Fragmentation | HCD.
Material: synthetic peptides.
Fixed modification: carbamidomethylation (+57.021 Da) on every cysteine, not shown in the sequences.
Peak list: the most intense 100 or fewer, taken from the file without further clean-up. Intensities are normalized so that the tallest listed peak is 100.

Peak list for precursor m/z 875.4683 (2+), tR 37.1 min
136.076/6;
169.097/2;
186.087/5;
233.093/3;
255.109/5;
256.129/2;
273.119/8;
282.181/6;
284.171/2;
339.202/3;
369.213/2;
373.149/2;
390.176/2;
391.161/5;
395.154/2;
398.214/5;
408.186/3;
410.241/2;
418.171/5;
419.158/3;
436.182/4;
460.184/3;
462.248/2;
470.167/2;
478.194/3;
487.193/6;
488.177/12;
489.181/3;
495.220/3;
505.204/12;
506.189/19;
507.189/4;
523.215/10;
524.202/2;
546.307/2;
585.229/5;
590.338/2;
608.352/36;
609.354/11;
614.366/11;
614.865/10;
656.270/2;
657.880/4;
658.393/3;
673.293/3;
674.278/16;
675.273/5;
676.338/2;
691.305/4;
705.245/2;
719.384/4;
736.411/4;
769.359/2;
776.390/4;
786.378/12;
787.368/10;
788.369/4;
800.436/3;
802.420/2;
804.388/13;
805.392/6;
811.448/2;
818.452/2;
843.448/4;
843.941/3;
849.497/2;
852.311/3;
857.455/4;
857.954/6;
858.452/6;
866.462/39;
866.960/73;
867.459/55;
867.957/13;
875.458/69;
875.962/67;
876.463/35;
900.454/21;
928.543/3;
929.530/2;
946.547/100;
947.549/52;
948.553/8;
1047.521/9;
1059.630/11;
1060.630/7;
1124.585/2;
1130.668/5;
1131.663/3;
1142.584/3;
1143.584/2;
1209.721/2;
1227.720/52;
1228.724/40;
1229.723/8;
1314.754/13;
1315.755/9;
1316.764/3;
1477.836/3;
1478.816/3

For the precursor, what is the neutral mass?
Computed: 1748.922 Da. Method: (m/z − 1.00728) × 2.

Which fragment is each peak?
y_2: 284.171
y_4: 398.214
y_6: 608.352
y_7: 736.411
y_8: 849.497
y_9: 946.547
y_10: 1059.630
y_11: 1130.668
y_12: 1227.720
y_12++: 614.366
y_13: 1314.754
y_13++: 657.880
b_2: 186.087
b_3: 273.119
b_4: 436.182
b_5: 523.215
b_7: 691.305
b_8: 804.388
b_11: 1142.584
b_16++: 802.420
y_7-NH3: 719.384
b_3-H2O: 255.109
b_4-H2O: 418.171
b_4-NH3: 419.158
b_5-H2O: 505.204
b_5-NH3: 506.189
b_7-H2O: 673.293
b_7-NH3: 674.278
b_8-H2O: 786.378
b_8-NH3: 787.368
a_4: 408.186
a_5: 495.220
a_8: 776.390
parent-H2O++: 866.462
parent-NH3++: 866.960
internal PA: 169.097
internal SPA: 256.129
internal PAL: 282.181
internal PLQ: 339.202
internal SPAL: 369.213
internal GSYS: 395.154
internal PLGGH: 462.248
imm. Y: 136.076
b_5-NH3 13C: 507.189
y_6 13C: 609.354
y_12++ 13C: 614.865
b_8-NH3 13C: 788.369
b_8 13C: 805.392
parent-NH3++ 13C: 867.459
parent-NH3++ 13C2: 867.957
y_9 13C: 947.549
y_9 13C2: 948.553
y_10 13C: 1060.630
y_11 13C: 1131.663
b_11 13C: 1143.584
y_12 13C: 1228.724
y_12 13C2: 1229.723
y_13 13C: 1315.755
y_13 13C2: 1316.764

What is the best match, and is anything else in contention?
QGSYSPALPLQPLGGHK
Chance of being right: 99%
Looks chimeric with: DDSSGGWFPQEGGGISR/2 at m/z 876.38, with b_7 705.245, b_8 852.311, y_9 900.454, y_10 1047.521